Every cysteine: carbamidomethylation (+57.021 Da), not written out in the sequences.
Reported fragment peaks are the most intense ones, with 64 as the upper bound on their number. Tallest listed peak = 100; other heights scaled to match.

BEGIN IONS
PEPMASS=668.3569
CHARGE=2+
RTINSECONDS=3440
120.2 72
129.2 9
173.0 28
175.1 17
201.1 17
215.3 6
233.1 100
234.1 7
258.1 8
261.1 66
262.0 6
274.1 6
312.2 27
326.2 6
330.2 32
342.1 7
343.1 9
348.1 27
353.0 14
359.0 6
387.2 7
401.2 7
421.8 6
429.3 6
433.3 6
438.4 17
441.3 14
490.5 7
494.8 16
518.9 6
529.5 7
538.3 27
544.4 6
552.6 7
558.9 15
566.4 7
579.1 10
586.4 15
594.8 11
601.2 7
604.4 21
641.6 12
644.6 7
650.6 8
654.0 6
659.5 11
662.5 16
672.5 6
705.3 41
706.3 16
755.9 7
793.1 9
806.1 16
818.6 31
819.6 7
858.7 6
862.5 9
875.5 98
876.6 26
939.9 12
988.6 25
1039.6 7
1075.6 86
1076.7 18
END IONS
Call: FLSLGLTYEHR (almost certain)
Formula: C62H94N16O17
Error: +0.7 ppm
Share of listed intensity explained: 63%
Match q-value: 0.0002
Source protein: Isocitrate dehydrogenase [NADP] (icd, A0A1S1P833)
Protein positions: 237-247
Measured neutral mass: 1334.699 Da
Fragment matches: 233.1 -> a(2) | 875.5 -> y(7) | 1075.6 -> y(9) | 261.1 -> b(2) | 705.3 -> y(5) | 330.2 -> b(3)-H2O | 818.6 -> y(6) | 538.3 -> y(9)++ | 348.1 -> b(3) | 312.2 -> y(2) | 876.6 -> y(7) iso1 | 988.6 -> y(8) | 604.4 -> y(4) | 1076.7 -> y(9) iso1 | 438.4 -> y(7)++ | 175.1 -> y(1) | 706.3 -> y(5) iso1 | 494.8 -> y(8)++ | 441.3 -> y(3) | 659.5 -> parent-H2O++ | 594.8 -> y(10)++ | 819.6 -> y(6) iso1 | 433.3 -> a(4) | 429.3 -> y(7)-H2O++

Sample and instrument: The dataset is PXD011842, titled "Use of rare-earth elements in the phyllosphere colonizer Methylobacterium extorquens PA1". In terms of species, the sample is from Methylorubrum extorquens PA1. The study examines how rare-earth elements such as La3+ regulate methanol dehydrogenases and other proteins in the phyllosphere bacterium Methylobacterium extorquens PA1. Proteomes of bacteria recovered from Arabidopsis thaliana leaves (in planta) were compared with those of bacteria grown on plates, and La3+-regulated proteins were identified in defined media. Recorded for this sample: strain: PA1; material: bacterial cells. Proteins were digested with trypsin. Which instrument and fragmentation? Orbitrap Fusion and HCD. Fragment tolerance: 0.5 m/z.